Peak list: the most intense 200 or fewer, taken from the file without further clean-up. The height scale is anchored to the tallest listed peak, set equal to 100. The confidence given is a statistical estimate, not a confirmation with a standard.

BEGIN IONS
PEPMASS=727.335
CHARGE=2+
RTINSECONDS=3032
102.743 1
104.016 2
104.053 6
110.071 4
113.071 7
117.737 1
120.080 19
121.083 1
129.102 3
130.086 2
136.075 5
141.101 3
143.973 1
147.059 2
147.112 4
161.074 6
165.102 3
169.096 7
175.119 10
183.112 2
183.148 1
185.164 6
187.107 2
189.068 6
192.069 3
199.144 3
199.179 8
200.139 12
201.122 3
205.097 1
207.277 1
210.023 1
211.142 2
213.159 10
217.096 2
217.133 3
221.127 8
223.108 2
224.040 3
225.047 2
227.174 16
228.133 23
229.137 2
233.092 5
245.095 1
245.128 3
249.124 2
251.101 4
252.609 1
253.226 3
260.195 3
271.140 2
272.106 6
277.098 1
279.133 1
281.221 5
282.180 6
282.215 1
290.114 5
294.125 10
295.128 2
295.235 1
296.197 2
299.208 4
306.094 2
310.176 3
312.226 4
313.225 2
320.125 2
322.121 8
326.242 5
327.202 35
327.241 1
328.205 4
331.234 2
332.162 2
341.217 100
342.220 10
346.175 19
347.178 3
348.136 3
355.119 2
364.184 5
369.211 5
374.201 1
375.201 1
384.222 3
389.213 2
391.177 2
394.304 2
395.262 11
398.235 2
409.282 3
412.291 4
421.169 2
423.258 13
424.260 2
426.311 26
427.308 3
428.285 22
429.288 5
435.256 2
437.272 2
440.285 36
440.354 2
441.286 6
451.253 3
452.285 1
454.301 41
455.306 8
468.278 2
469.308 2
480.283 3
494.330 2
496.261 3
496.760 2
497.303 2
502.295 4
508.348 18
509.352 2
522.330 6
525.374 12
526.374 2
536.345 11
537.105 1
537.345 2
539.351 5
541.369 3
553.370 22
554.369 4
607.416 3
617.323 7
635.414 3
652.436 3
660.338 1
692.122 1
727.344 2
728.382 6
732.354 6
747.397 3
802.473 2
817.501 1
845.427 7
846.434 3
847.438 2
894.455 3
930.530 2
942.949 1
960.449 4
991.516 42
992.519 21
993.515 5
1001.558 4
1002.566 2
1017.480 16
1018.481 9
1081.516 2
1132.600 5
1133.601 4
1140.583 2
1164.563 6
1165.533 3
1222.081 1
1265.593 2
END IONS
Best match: GMTFGDIDDIVDR
Match confidence: 90%
Mods: none | Elemental formula: C61H96N16O23S | Calculated mass: 1452.6555 Da | Intensity explained: 13% | Measured neutral mass: 1452.655 Da | Stretches of unproven order: G1-M2, V11-D12
Fragment matches: 175.119 -> y1+, 389.213 -> y3+, 502.295 -> y4+, 617.323 -> y5+, 732.354 -> y6+, 845.427 -> y7+, 960.449 -> y8+, 1017.480 -> y9+, 1164.563 -> y10+, 1265.593 -> y11+, 189.068 -> b2+, 290.114 -> b3+, 272.106 -> b3-H2O+, 161.074 -> a2+, 104.053 -> imm(M), 120.080 -> imm(F), 121.083 -> imm(F) isotope, 846.434 -> y7+ isotope, 847.438 -> y7+ 2nd isotope, 1018.481 -> y9+ isotope

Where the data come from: Protein cleavage by trypsin. The instrument used was Q Exactive HF.